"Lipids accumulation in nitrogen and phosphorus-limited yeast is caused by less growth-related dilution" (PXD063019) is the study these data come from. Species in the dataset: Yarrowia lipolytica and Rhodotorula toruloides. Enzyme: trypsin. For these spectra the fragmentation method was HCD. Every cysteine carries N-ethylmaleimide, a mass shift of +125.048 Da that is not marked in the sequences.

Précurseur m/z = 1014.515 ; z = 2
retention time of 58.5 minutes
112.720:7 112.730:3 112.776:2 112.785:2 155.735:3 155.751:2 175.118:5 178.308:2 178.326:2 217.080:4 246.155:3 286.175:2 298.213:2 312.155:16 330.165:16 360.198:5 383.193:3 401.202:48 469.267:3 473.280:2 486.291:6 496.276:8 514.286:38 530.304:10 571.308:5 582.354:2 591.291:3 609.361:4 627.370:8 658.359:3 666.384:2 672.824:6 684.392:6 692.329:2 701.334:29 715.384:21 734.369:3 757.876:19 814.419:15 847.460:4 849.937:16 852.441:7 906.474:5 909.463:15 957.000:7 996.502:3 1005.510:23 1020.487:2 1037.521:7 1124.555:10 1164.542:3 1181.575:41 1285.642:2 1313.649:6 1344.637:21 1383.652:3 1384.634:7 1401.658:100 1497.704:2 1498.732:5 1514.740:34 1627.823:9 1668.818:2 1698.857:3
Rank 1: DTLALIGYGSQGHGQGLNAR
Conf.: high, 99%
Other contenders: n/a
Chemical formula: C86H138N28O29
Calculated mass: 2027.0185 Da
Matched intensity: 94%
Backbone bonds with an ion: 19 of 19
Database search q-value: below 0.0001
Neutral mass: 2027.015 Da
Peak annotations:
  175.118 y1
  217.080 b2
  246.155 y2
  286.175 internal TLA
  298.213 internal LAL
  312.155 b3-H2O
  330.165 b3
  360.198 y3
  383.193 b4-H2O
  401.202 b4
  473.280 y4
  486.291 a5
  496.276 b5-H2O
  514.286 b5
  530.304 y5
  591.291 y12^2
  609.361 b6-H2O
  627.370 b6
  658.359 y6
  666.384 b7-H2O
  672.824 y13^2
  684.392 b7
  692.329 y14-H2O^2
  701.334 y14^2
  715.384 y7
  757.876 y15^2
  814.419 y16^2
  847.460 b8
  849.937 y17^2
  852.441 y8
  906.474 y18^2
  909.463 y9
  957.000 y19^2
  1005.510 p-H2O^2
  1020.487 y10-NH3
  1037.521 y10
  1124.555 y11
  1164.542 y12-NH3
  1181.575 y12
  1285.642 a13
  1313.649 b13
  1344.637 y13
  1383.652 y14-H2O
  1384.634 y14-NH3
  1401.658 y14
  1497.704 y15-NH3
  1498.732 b15
  1514.740 y15
  1627.823 y16
  1668.818 b17
  1698.857 y17